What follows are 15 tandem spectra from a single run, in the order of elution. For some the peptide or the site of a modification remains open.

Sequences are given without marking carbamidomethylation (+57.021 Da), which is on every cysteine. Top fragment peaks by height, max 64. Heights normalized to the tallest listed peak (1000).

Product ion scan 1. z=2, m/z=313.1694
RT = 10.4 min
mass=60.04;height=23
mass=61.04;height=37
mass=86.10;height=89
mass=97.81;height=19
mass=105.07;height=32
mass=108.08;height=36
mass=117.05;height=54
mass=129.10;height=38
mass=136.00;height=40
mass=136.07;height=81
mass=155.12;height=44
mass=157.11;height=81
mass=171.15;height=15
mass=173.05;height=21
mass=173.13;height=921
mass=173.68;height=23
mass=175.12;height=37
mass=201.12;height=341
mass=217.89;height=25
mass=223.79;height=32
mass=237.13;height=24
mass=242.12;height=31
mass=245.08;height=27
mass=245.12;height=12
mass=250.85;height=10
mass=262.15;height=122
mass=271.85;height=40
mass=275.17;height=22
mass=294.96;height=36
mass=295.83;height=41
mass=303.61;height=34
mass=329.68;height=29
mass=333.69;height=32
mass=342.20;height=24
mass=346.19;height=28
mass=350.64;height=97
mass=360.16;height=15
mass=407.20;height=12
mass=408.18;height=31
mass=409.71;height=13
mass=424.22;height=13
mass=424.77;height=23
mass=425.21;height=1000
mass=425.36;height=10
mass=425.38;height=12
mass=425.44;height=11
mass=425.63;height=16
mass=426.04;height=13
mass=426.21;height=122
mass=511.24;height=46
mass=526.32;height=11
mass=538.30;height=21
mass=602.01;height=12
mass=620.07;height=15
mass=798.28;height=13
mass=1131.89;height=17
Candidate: not identified

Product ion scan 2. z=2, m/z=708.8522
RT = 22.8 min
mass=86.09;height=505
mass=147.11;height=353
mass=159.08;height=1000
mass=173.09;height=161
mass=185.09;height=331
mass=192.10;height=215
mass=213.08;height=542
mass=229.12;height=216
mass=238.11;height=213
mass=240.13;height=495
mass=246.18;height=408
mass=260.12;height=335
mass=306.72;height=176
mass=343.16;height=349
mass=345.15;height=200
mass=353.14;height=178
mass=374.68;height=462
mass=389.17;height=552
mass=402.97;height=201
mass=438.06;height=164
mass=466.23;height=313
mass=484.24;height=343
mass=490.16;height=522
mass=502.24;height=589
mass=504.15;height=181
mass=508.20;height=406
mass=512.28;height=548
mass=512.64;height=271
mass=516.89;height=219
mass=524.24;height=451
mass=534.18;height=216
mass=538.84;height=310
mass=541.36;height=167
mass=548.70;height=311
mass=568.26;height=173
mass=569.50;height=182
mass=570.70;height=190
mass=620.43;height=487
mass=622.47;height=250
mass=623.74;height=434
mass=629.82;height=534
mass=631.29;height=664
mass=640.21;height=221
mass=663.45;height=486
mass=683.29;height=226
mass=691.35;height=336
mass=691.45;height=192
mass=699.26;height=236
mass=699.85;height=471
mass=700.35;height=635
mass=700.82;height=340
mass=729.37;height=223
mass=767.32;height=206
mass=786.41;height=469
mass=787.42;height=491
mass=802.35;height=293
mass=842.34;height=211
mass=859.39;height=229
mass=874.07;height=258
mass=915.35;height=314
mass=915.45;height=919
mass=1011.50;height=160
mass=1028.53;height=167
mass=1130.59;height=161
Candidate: no peptide assigned

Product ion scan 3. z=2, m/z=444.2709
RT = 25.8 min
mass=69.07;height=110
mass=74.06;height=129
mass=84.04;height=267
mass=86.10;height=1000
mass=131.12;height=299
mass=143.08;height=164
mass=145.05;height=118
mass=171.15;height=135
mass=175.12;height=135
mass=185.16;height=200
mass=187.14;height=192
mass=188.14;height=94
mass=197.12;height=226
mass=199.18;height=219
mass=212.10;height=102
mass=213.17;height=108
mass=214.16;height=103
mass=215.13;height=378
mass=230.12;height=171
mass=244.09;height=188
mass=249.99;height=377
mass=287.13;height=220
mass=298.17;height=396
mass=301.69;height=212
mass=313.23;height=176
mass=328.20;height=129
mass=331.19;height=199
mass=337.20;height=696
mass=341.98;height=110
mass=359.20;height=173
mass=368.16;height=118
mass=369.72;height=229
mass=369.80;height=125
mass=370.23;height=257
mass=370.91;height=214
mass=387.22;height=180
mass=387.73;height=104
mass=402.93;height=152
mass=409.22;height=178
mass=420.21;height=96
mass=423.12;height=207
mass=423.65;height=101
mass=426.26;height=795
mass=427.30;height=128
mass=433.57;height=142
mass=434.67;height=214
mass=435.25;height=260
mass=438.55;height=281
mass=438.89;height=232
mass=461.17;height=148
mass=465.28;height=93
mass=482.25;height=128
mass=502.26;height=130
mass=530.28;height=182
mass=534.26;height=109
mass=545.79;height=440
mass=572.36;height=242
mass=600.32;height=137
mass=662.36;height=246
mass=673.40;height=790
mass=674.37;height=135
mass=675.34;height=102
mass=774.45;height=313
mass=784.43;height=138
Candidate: ITTQGVIR
Confidence: low, 50%
Other possibilities: anything else (low, 50%)
Peaks accounted for:
ion	m/z
y1	175.12
y5	572.36
y6	673.40
y6++	337.20
y7	774.45
y7++	387.73
b6	600.32
y6-H2O++	328.20
b3-H2O	298.17
a2	187.14
immonium T	74.06
immonium Q-NH3	84.04
immonium L/I	86.10

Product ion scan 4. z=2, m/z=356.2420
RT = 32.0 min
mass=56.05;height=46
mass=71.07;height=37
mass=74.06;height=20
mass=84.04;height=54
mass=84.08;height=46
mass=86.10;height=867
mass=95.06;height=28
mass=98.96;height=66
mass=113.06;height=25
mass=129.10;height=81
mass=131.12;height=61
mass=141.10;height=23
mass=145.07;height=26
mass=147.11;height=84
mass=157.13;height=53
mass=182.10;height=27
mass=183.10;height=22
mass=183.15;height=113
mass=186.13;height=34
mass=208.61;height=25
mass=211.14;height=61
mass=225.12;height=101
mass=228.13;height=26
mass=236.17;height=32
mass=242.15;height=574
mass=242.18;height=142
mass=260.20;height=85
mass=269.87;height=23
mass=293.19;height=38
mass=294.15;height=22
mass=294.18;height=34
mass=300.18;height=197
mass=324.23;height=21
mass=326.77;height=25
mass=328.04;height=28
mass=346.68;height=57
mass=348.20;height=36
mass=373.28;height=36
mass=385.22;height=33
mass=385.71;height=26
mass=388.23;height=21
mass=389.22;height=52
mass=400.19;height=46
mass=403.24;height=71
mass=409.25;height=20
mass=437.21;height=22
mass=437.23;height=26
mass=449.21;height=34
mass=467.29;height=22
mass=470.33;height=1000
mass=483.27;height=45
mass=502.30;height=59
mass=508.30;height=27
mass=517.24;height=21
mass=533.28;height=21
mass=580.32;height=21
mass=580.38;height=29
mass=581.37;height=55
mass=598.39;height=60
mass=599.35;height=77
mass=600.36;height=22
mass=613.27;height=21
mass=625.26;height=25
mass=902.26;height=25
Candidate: not identified

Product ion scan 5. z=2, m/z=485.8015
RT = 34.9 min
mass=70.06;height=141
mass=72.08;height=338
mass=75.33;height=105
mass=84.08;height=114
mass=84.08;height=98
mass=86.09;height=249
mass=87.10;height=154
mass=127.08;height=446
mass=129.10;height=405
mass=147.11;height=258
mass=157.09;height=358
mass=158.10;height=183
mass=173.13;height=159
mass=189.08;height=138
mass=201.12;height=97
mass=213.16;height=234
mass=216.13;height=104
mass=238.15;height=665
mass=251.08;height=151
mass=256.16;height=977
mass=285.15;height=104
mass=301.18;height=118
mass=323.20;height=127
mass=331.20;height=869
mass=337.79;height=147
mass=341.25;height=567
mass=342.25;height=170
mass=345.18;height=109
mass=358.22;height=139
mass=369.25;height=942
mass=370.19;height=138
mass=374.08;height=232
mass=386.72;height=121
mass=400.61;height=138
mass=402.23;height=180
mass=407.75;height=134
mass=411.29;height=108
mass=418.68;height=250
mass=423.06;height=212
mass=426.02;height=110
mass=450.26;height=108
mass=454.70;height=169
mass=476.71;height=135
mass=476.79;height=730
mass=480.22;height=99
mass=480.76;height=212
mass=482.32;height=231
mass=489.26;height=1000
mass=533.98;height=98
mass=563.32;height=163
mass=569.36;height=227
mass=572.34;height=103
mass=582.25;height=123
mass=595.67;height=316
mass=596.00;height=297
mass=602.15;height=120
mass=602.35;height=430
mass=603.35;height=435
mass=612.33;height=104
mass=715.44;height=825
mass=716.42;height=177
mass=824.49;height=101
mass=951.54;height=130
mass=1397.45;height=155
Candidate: unassigned

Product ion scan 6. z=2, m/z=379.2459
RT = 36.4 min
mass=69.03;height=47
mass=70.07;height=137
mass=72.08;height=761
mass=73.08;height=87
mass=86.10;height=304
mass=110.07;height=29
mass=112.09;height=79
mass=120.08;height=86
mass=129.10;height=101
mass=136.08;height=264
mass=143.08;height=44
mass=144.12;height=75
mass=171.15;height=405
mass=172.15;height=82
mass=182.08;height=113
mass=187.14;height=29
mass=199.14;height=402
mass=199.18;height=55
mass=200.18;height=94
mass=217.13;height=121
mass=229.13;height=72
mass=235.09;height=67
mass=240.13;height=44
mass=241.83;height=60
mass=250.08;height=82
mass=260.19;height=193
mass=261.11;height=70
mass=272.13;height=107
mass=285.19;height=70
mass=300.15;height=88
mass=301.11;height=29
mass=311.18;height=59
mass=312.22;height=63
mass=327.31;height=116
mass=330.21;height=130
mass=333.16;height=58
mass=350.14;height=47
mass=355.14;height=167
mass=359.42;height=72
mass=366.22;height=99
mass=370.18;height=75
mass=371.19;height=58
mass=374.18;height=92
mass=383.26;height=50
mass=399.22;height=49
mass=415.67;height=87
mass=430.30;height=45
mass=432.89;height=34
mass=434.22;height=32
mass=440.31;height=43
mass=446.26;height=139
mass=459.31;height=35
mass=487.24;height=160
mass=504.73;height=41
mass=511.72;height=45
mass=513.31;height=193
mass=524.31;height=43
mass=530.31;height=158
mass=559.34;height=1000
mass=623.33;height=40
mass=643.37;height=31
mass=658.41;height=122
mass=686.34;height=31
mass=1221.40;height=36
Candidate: VVIADIK
Confidence: moderate, 70%
Other possibilities: anything else (very low, 30%)
Peaks accounted for:
ion	m/z
y2	260.19
y4	446.26
y5	559.34
y6	658.41
b2	199.14
b3	312.22
b4	383.26
a2	171.15
internal-VIAD	399.22
immonium V	72.08
immonium L/I	86.10
immonium V isotope	73.08
a2 isotope	172.15

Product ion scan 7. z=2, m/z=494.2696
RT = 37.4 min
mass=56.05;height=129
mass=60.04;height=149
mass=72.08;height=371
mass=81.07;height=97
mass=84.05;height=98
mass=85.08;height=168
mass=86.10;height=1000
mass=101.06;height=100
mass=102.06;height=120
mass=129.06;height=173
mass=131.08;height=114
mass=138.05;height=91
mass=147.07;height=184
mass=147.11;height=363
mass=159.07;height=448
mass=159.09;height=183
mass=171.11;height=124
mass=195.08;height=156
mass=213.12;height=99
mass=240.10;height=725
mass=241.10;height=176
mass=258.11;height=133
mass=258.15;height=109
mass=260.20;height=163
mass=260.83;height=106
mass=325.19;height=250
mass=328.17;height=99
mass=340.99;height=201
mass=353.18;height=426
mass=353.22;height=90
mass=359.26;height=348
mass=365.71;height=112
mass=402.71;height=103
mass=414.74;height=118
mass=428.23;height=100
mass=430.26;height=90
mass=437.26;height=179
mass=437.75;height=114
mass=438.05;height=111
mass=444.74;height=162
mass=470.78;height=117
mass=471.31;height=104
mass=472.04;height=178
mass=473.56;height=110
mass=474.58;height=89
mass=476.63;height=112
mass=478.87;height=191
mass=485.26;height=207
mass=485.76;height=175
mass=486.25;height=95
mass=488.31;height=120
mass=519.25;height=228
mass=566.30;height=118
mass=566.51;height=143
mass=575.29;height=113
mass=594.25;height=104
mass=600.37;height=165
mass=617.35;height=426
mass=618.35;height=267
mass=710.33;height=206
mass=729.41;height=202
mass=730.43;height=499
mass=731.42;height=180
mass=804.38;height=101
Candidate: EQIEEVLK
Confidence: high, 90%
Other possibilities: none
Mass error: -3.8 ppm | From protein: Agmatine deiminase (L484_005320, W9R8W8) | Order taken from the database: E1-Q2
Peaks accounted for:
ion	m/z
y1	147.11
y2	260.20
y3	359.26
y4	488.31
y5	617.35
y6	730.43
b2	258.11
b2-H2O	240.10
b3-H2O	353.18
b6-H2O	710.33
a1	102.06
parent-H2O++	485.26
parent-NH3++	485.76
immonium V	72.08
immonium L/I	86.10

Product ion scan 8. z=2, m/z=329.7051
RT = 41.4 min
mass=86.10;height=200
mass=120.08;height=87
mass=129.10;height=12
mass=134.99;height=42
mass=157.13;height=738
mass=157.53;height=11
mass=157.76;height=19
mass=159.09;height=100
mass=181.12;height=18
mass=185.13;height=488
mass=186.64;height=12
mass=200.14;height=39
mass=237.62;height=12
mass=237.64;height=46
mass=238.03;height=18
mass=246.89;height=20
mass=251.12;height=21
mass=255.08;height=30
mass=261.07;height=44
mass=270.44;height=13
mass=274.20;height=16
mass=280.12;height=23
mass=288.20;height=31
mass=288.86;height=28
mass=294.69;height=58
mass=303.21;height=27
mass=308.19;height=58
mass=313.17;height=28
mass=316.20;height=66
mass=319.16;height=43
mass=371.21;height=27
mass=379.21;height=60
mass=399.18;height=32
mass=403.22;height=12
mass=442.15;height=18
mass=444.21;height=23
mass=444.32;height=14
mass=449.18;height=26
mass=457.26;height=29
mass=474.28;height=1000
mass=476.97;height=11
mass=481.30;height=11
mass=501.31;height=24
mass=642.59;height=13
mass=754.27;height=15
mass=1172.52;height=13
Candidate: none found

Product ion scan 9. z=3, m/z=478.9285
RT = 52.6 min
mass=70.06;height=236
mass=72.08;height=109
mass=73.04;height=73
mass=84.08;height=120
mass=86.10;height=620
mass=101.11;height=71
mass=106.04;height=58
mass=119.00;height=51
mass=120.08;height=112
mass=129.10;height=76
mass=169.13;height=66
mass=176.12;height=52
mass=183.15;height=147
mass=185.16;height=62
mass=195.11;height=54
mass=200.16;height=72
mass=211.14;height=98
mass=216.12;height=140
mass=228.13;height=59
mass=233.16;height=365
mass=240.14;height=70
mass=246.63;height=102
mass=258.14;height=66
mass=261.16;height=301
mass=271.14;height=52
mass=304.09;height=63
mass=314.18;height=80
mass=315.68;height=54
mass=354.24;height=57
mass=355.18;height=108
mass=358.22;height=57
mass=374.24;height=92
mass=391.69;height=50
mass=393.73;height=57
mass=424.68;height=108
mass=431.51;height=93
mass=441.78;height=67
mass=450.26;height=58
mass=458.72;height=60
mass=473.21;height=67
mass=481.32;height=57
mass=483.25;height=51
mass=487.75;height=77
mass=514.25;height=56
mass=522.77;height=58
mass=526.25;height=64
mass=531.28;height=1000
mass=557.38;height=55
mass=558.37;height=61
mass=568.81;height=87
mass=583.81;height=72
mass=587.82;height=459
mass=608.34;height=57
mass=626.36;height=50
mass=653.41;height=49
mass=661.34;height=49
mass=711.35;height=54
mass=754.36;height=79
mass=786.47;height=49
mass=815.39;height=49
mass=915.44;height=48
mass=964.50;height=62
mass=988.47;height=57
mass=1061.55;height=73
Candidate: LFLPPLNHNNQK
Confidence: very low, 35%
Other possibilities: anything else (moderate, 65%)
Peaks accounted for:
ion	m/z
y3++	195.11
y6	754.36
y8	964.50
y9	1061.55
y9++	531.28
y10++	587.82
b2	261.16
b3	374.24
y2-NH3	258.14
y9-NH3++	522.77
a2	233.16
internal-LP-CO	183.15
internal-LP	211.14
immonium P	70.06
immonium K-NH3	84.08
immonium L/I	86.10
immonium F	120.08

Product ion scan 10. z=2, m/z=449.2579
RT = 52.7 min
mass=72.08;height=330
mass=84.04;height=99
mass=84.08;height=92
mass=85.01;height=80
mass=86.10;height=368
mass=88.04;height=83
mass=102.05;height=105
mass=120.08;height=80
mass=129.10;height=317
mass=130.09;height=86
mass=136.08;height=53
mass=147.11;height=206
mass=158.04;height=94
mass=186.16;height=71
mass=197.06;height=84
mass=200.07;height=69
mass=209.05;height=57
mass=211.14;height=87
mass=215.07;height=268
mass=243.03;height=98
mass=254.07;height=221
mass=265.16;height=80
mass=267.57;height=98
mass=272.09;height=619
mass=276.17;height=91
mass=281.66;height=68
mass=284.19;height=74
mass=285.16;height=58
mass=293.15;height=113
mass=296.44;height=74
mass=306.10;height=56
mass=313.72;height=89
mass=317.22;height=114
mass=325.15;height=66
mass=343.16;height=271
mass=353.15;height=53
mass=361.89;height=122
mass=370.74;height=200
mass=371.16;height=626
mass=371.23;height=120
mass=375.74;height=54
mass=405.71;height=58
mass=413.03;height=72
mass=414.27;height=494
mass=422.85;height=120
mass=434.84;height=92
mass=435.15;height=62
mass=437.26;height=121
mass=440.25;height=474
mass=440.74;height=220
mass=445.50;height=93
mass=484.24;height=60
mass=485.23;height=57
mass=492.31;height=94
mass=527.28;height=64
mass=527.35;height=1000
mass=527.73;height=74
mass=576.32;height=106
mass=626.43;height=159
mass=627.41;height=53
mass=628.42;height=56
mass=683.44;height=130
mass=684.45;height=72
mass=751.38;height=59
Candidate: unidentified

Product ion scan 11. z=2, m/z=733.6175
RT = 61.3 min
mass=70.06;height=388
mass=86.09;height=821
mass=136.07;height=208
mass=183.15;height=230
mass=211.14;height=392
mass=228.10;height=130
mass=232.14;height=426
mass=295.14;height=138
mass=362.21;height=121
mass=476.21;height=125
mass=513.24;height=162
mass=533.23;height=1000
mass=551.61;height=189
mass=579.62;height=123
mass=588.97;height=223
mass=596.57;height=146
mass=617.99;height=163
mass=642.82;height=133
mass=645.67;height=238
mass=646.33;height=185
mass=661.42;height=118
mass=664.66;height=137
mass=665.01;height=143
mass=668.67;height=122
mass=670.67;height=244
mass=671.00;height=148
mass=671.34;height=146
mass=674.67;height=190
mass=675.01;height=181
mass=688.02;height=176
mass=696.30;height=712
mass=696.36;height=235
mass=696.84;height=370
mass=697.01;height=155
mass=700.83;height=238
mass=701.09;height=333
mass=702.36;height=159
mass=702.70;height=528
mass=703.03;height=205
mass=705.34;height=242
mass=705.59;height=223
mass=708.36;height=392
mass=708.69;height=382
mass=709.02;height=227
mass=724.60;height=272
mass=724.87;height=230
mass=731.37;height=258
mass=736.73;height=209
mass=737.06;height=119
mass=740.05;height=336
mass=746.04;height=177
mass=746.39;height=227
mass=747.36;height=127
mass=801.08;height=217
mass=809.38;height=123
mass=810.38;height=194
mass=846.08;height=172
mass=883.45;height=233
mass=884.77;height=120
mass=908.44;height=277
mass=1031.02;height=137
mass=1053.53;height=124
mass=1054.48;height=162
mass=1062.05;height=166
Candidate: unassigned

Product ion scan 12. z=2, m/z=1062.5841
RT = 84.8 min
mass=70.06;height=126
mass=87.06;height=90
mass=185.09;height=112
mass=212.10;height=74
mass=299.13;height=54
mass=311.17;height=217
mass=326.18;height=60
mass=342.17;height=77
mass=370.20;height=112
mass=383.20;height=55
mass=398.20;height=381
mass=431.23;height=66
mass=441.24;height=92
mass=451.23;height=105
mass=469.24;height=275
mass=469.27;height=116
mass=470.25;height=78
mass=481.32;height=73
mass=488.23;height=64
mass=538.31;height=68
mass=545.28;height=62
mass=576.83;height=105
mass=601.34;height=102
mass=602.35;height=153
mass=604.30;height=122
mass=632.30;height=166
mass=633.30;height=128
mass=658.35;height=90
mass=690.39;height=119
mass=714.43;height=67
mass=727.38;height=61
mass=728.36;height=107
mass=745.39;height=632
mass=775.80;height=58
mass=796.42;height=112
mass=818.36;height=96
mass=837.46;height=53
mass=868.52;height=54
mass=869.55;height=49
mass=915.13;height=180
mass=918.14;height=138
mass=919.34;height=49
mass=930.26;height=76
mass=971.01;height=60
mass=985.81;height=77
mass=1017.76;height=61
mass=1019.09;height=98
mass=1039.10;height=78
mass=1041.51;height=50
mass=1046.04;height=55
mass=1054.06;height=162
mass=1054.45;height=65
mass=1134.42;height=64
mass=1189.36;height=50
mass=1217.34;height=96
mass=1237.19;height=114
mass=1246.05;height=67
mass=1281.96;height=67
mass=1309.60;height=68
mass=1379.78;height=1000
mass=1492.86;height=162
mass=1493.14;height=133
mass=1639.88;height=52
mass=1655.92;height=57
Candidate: not identified

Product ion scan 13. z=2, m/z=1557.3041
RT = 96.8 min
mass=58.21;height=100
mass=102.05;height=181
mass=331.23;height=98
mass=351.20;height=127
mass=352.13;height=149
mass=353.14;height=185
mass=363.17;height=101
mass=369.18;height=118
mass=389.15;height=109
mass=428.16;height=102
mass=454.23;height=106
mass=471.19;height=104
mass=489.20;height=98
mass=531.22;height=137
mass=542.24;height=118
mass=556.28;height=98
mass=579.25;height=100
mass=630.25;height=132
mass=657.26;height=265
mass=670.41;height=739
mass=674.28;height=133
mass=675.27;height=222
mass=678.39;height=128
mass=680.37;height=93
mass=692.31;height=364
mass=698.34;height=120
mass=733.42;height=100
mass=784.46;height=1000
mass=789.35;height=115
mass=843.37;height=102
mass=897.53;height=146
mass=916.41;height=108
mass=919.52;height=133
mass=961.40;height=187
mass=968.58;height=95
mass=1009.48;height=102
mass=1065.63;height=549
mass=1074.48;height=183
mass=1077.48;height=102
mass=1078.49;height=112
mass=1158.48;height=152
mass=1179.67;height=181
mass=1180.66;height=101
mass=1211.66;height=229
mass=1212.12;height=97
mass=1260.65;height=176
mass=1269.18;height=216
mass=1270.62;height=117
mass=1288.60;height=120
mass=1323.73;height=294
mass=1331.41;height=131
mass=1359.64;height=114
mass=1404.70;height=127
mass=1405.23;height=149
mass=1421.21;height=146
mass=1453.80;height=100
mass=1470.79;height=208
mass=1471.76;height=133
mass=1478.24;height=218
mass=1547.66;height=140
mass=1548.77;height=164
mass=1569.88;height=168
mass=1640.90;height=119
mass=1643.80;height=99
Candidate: no confident match

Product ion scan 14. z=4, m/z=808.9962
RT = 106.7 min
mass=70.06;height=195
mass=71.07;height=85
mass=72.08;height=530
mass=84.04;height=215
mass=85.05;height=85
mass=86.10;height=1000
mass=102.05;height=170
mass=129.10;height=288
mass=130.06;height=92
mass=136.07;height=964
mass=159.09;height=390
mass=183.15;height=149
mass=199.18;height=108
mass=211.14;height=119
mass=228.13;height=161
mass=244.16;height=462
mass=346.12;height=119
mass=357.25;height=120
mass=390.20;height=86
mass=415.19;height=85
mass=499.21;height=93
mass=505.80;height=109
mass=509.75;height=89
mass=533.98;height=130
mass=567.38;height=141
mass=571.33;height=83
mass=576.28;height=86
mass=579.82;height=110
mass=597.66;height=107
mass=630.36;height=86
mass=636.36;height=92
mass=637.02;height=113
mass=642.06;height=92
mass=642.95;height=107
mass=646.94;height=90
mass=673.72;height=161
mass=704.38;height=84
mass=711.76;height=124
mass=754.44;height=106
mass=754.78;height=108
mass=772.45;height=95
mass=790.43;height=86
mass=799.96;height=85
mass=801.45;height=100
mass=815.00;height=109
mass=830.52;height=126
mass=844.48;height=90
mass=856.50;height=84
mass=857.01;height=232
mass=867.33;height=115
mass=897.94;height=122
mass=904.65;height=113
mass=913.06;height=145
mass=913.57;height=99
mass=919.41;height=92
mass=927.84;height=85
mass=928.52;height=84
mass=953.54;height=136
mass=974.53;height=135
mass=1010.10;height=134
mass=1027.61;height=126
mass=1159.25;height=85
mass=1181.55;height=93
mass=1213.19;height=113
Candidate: unassigned

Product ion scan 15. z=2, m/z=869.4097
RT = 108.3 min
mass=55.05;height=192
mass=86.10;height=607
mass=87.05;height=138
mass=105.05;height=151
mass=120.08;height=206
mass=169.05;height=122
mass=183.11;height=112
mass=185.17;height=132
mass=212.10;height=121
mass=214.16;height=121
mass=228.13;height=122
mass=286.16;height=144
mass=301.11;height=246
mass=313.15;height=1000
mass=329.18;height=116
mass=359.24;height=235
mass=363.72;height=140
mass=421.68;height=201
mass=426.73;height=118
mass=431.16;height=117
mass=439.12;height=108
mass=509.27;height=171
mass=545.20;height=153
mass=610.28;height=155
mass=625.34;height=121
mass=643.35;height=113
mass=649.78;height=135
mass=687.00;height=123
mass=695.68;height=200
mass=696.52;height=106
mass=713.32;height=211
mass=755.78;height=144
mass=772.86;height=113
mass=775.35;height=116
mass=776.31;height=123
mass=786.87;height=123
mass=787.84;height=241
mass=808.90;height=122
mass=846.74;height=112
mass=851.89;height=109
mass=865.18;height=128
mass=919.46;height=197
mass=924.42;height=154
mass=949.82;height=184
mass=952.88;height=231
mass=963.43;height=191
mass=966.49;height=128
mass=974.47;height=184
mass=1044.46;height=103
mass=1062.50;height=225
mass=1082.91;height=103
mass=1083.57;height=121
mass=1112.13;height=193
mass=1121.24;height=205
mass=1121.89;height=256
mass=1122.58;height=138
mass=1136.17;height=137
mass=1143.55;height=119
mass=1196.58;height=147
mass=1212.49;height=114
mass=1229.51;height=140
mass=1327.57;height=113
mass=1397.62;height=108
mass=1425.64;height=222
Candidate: unidentified

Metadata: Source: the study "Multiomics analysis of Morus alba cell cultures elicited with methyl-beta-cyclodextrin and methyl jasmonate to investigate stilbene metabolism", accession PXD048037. Taxon: Morus alba. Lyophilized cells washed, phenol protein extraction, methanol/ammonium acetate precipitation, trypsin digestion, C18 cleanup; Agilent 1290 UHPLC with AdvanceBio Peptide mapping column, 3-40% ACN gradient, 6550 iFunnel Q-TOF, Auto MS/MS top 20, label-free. Protease for the digest: trypsin. Run on 6550 iFunnel Q-TOF LC/MS, fragmented with CID.